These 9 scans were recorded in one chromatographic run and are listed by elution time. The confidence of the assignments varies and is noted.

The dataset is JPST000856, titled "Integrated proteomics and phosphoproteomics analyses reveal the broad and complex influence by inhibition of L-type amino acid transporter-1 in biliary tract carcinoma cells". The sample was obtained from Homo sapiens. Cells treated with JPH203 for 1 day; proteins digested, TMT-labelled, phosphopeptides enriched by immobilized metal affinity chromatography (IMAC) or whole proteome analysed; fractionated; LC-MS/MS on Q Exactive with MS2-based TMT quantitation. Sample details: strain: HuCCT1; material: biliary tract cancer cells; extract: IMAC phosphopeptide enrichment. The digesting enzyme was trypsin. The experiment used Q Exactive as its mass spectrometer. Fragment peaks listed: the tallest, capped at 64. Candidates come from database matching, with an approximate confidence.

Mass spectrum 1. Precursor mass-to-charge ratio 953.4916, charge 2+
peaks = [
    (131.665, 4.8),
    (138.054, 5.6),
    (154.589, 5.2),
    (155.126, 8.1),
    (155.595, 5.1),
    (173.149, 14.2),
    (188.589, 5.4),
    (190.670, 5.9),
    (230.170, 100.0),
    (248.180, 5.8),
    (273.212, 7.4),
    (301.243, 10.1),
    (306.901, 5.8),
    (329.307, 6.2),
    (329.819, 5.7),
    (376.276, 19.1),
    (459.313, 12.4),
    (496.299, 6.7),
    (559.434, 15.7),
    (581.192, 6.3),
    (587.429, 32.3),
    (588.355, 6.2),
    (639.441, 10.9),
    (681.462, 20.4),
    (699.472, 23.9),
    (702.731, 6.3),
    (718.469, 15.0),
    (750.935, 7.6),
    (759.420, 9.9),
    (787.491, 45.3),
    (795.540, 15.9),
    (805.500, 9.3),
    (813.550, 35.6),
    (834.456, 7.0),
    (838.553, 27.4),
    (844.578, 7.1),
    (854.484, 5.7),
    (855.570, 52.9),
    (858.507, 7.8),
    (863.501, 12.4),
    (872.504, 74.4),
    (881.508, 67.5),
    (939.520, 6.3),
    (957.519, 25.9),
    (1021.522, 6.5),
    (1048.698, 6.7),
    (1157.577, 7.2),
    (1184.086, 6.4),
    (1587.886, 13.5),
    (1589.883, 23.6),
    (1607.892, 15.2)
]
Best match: (+229.16)-K(+229.16)MS(+79.97)PTGNEM(+15.99)K(+229.16)
ID confidence: 80%
Not ruled out: (+229.16)-K(+229.16)MSPT(+79.97)GNEM(+15.99)K(+229.16) (10%)
Ions assigned under the best match: {"230.170": "whole tag", "376.276": "y(1)", "459.313": "y(2)-CH4SO", "559.434": "a(1)", "587.429": "b(1)", "588.355": "y(3)-CH4SO", "718.469": "b(2)", "759.420": "y(5)-CH4SO", "787.491": "b(3)-H3PO4", "957.519": "y(7)-CH4SO", "1021.522": "y(7)"}

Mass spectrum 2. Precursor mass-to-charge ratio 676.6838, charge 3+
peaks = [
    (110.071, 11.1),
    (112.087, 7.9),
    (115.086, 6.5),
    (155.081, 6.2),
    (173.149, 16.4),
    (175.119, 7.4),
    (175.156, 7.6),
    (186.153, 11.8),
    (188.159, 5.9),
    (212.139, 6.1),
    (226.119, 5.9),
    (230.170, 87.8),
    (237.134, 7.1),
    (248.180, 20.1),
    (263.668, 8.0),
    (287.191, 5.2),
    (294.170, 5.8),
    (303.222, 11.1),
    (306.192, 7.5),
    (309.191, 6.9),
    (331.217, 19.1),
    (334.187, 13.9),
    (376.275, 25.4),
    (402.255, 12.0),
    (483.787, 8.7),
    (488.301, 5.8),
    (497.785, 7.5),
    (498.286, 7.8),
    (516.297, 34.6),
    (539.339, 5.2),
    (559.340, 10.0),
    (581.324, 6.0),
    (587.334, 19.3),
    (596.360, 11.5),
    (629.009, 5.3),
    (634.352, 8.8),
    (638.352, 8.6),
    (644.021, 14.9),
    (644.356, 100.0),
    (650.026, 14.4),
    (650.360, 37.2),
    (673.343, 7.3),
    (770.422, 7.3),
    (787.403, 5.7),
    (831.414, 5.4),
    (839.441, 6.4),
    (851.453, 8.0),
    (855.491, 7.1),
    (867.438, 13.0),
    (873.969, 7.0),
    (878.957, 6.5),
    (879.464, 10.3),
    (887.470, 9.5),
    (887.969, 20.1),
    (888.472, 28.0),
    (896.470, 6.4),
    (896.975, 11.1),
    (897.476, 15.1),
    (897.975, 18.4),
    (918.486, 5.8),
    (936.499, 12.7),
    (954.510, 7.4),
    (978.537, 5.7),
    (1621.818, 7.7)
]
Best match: (+229.16)-TANAGPPRPS(+79.97)SSGYK(+229.16)
ID confidence: 85%
Not ruled out: (+229.16)-TANAGPPRPSSS(+79.97)GYK(+229.16) (5%)
Ions assigned under the best match: {"112.087": "R-NH3 immonium", "226.119": "int(AGP)", "230.170": "whole tag", "303.222": "a(1)", "331.217": "b(1)", "376.275": "y(1)", "402.255": "b(2)", "488.301": "a(3)", "497.785": "b(8)++", "498.286": "b(3)-H2O", "516.297": "b(3)", "539.339": "y(2)", "559.340": "a(4)", "587.334": "b(4)", "596.360": "y(3)", "644.021": "precursor-H3PO4+++", "644.356": "b(5)", "770.422": "y(5)", "839.441": "y(6)-H3PO4", "936.499": "y(7)-H3PO4"}

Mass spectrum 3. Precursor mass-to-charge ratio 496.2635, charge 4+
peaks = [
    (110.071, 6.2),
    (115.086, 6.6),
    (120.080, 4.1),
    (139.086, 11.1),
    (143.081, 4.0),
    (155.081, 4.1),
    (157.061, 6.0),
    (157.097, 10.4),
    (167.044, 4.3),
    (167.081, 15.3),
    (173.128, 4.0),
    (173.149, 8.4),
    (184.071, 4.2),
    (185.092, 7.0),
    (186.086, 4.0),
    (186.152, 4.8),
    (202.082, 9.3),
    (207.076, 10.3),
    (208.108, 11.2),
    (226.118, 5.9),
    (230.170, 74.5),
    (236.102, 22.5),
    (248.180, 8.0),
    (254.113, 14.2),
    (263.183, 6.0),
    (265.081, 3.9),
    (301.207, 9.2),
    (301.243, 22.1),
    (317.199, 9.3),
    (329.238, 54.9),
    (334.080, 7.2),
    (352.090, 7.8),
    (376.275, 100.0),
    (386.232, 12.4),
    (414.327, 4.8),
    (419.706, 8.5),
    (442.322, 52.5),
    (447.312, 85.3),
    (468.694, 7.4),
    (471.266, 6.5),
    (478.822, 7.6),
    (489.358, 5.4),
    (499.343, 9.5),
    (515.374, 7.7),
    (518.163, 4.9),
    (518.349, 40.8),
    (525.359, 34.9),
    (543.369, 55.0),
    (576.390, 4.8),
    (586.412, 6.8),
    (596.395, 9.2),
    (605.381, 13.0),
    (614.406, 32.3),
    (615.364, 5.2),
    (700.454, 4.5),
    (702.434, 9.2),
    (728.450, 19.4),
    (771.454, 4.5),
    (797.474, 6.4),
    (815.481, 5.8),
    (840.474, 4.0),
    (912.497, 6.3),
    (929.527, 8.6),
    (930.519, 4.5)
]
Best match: (+229.16)-VLTANSNPSS(+79.97)PSAAK(+229.16)
ID confidence: 95%
Not ruled out: none
Ions assigned: {"115.086": "int(AA-CO)", "143.081": "int(AA)", "157.097": "int(PS-CO)", "167.081": "int(PS-H2O)", "184.071": "int(NS-H2O)", "185.092": "int(PS)", "186.086": "int(AN)", "202.082": "int(NS)", "230.170": "whole tag", "301.243": "a(1)", "329.238": "b(1)", "334.080": "int(PSS(+79.97)-H2O)", "352.090": "int(PSS(+79.97))", "376.275": "y(1)", "386.232": "y(6)-H3PO4++", "414.327": "a(2)", "442.322": "b(2)", "447.312": "y(2)", "515.374": "a(3)", "518.349": "y(3)", "525.359": "b(3)-H2O", "543.369": "b(3)", "586.412": "a(4)", "596.395": "b(4)-H2O", "605.381": "y(4)", "614.406": "b(4)", "700.454": "a(5)", "702.434": "y(5)", "728.450": "b(5)", "771.454": "y(6)-H3PO4", "797.474": "b(6)-H2O", "815.481": "b(6)", "912.497": "b(7)-NH3", "929.527": "b(7)"}

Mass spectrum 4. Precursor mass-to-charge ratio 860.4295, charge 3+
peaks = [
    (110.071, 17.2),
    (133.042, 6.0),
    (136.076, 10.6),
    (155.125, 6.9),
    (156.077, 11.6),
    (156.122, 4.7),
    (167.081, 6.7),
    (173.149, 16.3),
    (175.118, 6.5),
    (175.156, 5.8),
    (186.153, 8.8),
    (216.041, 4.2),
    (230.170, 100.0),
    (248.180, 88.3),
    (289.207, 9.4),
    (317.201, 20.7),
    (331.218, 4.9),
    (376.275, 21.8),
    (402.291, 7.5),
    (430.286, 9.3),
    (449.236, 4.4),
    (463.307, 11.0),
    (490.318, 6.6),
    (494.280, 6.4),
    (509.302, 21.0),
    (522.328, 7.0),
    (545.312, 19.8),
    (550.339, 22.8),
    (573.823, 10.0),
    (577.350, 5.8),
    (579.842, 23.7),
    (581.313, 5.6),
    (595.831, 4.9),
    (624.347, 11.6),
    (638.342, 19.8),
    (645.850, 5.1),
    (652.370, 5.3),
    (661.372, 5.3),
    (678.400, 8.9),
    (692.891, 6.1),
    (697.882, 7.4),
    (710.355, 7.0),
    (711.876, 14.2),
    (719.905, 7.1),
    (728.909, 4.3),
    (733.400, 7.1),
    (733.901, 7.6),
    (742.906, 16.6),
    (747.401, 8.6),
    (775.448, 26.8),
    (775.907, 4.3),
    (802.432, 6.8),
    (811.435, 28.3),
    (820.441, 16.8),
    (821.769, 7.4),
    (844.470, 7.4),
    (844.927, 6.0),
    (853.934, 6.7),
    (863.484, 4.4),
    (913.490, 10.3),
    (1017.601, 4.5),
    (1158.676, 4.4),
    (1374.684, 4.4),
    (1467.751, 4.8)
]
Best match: (+229.16)-SIDK(+229.16)DEEFAGSS(+79.97)PQSSK(+229.16)
ID confidence: 90%
Not ruled out: (+229.16)-SIDK(+229.16)DEEFAGS(+79.97)SPQSSK(+229.16) (5%)
Ions assigned under the best match: {"230.170": "whole tag", "289.207": "a(1)", "317.201": "b(1)", "376.275": "y(1)", "402.291": "a(2)", "430.286": "b(2)", "463.307": "y(2)", "509.302": "b(5)++", "545.312": "b(3)", "550.339": "y(3)", "573.823": "b(6)++", "638.342": "b(7)++", "661.372": "y(4)-NH3", "678.400": "y(4)", "711.876": "b(8)++", "747.401": "b(9)++", "775.448": "y(5)", "775.907": "b(10)++", "844.470": "y(6)-H3PO4", "853.934": "b(12)-H3PO4++", "1017.601": "b(5)"}

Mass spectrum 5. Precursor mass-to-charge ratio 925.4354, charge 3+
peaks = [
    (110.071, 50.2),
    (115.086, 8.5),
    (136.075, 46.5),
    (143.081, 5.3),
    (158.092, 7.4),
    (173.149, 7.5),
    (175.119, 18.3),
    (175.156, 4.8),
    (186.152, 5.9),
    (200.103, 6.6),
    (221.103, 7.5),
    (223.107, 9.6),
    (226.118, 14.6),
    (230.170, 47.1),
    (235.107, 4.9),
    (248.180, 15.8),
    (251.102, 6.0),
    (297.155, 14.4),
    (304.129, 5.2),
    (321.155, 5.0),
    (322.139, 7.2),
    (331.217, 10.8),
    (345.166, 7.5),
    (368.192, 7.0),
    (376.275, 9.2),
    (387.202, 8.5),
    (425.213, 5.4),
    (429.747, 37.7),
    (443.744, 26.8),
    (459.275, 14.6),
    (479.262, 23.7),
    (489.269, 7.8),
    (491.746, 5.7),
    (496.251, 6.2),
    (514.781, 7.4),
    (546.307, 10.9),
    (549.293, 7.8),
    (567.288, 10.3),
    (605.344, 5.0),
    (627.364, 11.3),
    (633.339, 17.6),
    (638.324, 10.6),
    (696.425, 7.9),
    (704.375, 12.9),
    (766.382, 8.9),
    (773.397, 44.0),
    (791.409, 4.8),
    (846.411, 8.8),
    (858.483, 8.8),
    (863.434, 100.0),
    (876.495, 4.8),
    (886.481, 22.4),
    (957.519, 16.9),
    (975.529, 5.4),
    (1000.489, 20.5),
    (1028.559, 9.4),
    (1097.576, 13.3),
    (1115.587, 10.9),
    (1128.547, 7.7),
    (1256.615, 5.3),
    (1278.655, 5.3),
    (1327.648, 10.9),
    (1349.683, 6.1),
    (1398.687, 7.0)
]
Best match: (+229.16)-TQSSAS(+79.97)LAASYAAQQHPQAAASYR
ID confidence: 90%
Not ruled out: none
Ions assigned: {"110.071": "H immonium", "115.086": "int(AA-CO)", "136.075": "Y immonium", "143.081": "int(AA)", "158.092": "y(1)-NH3", "175.119": "y(1)", "200.103": "int(AQ)", "223.107": "int(SY-CO)", "226.118": "int(PQ)", "230.170": "whole tag", "235.107": "int(YA)", "251.102": "int(SY)", "297.155": "int(PQA)", "304.129": "int(ASY-H2O)", "321.155": "y(2)-NH3", "322.139": "int(ASY)", "331.217": "b(1)", "368.192": "int(PQAA)", "425.213": "y(3)", "459.275": "b(2)", "491.746": "y(9)-H2O++", "496.251": "y(4)", "546.307": "b(3)", "567.288": "y(5)", "605.344": "a(4)", "633.339": "b(4)", "638.324": "y(6)", "704.375": "b(5)", "766.382": "y(7)", "773.397": "b(6)-H3PO4", "846.411": "y(8)-NH3", "863.434": "y(8)", "886.481": "b(7)-H3PO4", "957.519": "b(8)-H3PO4", "1000.489": "y(9)", "1028.559": "b(9)-H3PO4", "1115.587": "b(10)-H3PO4", "1128.547": "y(10)", "1256.615": "y(11)", "1278.655": "b(11)-H3PO4", "1327.648": "y(12)", "1349.683": "b(12)-H3PO4", "1398.687": "y(13)"}

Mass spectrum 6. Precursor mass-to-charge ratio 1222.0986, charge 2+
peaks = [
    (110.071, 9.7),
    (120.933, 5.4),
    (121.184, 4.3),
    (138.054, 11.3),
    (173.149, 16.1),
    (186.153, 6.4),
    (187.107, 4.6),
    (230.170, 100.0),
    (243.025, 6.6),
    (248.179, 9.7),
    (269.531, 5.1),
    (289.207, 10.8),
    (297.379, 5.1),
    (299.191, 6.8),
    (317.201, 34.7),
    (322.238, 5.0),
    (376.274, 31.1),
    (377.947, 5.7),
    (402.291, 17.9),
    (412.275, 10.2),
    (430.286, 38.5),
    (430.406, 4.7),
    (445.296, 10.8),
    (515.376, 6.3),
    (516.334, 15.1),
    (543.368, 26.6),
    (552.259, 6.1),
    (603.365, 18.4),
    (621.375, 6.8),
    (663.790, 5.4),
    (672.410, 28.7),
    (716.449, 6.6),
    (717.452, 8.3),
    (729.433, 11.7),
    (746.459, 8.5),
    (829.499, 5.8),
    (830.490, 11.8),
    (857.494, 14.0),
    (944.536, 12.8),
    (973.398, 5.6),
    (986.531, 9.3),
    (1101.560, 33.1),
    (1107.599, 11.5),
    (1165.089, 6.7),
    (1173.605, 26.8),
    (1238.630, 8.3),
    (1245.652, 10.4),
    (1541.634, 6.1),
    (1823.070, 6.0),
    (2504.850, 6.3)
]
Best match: (+229.16)-SLLEGQEDHYNNLSAS(+79.97)K(+229.16)
ID confidence: 98%
Not ruled out: none
Ions assigned: {"110.071": "H immonium", "230.170": "whole tag", "289.207": "a(1)", "317.201": "b(1)", "376.274": "y(1)", "402.291": "a(2)", "412.275": "b(2)-H2O", "430.286": "b(2)", "445.296": "y(2)-H3PO4", "515.376": "a(3)", "516.334": "y(3)-H3PO4", "543.368": "b(3)", "603.365": "y(4)-H3PO4", "672.410": "b(4)", "716.449": "y(5)-H3PO4", "729.433": "b(5)", "829.499": "a(6)", "830.490": "y(6)-H3PO4", "857.494": "b(6)", "944.536": "y(7)-H3PO4", "986.531": "b(7)", "1101.560": "b(8)", "1107.599": "y(8)-H3PO4", "1238.630": "b(9)"}

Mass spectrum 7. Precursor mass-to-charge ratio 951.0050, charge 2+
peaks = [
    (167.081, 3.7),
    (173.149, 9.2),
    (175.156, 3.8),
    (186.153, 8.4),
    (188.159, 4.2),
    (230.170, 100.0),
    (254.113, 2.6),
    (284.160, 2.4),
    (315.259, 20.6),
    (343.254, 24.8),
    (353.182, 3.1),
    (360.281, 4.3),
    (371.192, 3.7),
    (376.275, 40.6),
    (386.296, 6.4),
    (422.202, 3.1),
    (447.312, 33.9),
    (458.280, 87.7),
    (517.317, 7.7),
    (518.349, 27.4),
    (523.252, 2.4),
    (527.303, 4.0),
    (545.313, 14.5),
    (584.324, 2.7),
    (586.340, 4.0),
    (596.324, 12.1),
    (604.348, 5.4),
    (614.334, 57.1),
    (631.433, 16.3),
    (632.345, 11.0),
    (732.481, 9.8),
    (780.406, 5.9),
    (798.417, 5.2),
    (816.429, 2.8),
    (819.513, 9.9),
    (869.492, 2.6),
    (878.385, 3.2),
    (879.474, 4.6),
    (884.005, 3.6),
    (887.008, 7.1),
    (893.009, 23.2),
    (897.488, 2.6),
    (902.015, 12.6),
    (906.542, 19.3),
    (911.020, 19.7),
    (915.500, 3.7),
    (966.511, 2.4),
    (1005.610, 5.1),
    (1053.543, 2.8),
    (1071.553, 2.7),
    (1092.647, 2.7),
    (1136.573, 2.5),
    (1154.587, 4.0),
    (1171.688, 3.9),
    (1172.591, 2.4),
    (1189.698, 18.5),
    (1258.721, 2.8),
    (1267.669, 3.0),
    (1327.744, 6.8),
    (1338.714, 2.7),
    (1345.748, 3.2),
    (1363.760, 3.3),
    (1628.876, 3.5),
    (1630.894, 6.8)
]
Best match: (+229.16)-LDSS(+79.97)PSVSSTLAAK(+229.16)
ID confidence: 99%
Not ruled out: none
Ions assigned: {"230.170": "whole tag", "284.160": "int(PSV)", "315.259": "a(1)", "343.254": "b(1)", "371.192": "int(PSVS)", "376.275": "y(1)", "447.312": "y(2)", "458.280": "b(2)", "517.317": "a(3)", "518.349": "y(3)", "527.303": "b(3)-H2O", "545.313": "b(3)", "614.334": "b(4)-H3PO4", "631.433": "y(4)", "732.481": "y(5)", "798.417": "b(6)-H3PO4", "819.513": "y(6)", "878.385": "b(6)-H2O", "897.488": "b(7)-H3PO4", "902.015": "precursor-H3PO4++", "906.542": "y(7)", "1005.610": "y(8)", "1071.553": "b(9)-H3PO4", "1092.647": "y(9)", "1171.688": "y(10)-H2O", "1172.591": "b(10)-H3PO4", "1189.698": "y(10)", "1258.721": "y(11)-H3PO4", "1345.748": "y(12)-H3PO4"}

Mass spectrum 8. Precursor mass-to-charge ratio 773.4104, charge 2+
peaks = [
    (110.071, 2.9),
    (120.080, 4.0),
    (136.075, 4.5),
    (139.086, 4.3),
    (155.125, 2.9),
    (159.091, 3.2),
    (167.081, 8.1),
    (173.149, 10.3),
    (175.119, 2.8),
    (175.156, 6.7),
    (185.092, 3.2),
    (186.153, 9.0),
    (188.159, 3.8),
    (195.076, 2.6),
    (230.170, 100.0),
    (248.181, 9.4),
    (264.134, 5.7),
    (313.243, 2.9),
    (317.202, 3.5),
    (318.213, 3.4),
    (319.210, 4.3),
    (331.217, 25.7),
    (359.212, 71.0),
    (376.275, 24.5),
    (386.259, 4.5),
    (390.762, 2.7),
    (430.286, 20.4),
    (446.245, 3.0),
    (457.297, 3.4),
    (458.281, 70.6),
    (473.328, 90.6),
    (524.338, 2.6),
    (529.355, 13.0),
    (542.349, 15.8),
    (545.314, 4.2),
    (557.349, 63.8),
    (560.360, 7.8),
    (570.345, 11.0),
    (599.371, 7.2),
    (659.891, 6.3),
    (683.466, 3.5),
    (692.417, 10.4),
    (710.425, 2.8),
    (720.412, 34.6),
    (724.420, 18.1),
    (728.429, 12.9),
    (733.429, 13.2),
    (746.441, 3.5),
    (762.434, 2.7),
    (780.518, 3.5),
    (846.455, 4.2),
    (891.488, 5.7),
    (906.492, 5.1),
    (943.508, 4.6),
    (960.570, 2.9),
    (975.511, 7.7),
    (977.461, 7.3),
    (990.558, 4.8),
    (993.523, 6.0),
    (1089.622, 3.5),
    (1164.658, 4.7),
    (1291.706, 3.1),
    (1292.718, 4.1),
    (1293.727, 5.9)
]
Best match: (+229.16)-EVVYWS(+79.97)PK(+229.16)
ID confidence: 99%
Not ruled out: none
Ions assigned: {"136.075": "Y immonium", "159.091": "W immonium", "230.170": "whole tag", "331.217": "a(1)", "359.212": "b(1)", "376.275": "y(1)", "430.286": "a(2)", "446.245": "y(5)-H3PO4++", "458.281": "b(2)", "473.328": "y(2)", "529.355": "a(3)", "542.349": "y(3)-H3PO4", "545.314": "y(7)-H3PO4++", "557.349": "b(3)", "692.417": "a(4)", "720.412": "b(4)", "724.420": "precursor-H3PO4++", "728.429": "y(4)-H3PO4", "891.488": "y(5)-H3PO4", "906.492": "b(5)", "975.511": "b(6)-H3PO4", "990.558": "y(6)-H3PO4", "1089.622": "y(7)-H3PO4"}

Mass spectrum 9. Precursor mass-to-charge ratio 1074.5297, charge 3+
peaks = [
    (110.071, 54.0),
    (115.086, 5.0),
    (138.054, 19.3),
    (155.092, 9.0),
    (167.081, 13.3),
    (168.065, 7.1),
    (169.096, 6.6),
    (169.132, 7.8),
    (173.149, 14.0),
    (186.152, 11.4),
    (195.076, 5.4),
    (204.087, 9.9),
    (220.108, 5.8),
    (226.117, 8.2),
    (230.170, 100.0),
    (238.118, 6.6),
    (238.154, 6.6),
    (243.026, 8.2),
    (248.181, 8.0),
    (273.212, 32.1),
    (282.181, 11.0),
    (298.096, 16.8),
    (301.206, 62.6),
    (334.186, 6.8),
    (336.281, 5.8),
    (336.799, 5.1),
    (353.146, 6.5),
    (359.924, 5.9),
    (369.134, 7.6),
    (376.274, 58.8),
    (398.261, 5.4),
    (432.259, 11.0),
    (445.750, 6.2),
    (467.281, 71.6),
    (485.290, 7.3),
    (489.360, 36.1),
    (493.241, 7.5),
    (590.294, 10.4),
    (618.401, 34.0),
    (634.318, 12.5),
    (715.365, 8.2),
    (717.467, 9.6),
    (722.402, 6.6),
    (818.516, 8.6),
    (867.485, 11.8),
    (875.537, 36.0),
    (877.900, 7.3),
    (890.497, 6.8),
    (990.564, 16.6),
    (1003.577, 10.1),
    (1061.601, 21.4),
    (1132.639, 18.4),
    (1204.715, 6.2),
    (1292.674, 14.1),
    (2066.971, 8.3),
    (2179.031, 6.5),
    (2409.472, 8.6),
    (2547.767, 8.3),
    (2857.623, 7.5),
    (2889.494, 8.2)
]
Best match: (+229.16)-APSPT(+79.97)GPALISGAS(+79.97)PVHC(+57.02)AADGTVELK(+229.16)
ID confidence: 45%
Not ruled out: (+229.16)-APS(+79.97)PTGPALISGAS(+79.97)PVHC(+57.02)AADGTVELK(+229.16) (20%); (+229.16)-APSPT(+79.97)GPALIS(+79.97)GASPVHC(+57.02)AADGTVELK(+229.16) (20%); (+229.16)-APS(+79.97)PTGPALIS(+79.97)GASPVHC(+57.02)AADGTVELK(+229.16) (10%)
Ions assigned under the best match: {"110.071": "H immonium", "169.096": "int(PA)", "226.117": "int(GPA)", "230.170": "whole tag", "273.212": "a(1)", "282.181": "int(PAL)", "298.096": "int(HC(+57.02))", "301.206": "b(1)", "334.186": "int(PVH)", "369.134": "int(HC(+57.02)A)", "376.274": "y(1)", "398.261": "b(2)", "467.281": "b(3)-H2O", "485.290": "b(3)", "489.360": "y(2)", "618.401": "y(3)", "715.365": "y(11)++", "717.467": "y(4)", "722.402": "b(6)-H3PO4", "818.516": "y(5)", "875.537": "y(6)", "890.497": "b(8)-H3PO4", "990.564": "y(7)", "1003.577": "b(9)-H3PO4", "1061.601": "y(8)", "1132.639": "y(9)", "1292.674": "y(10)"}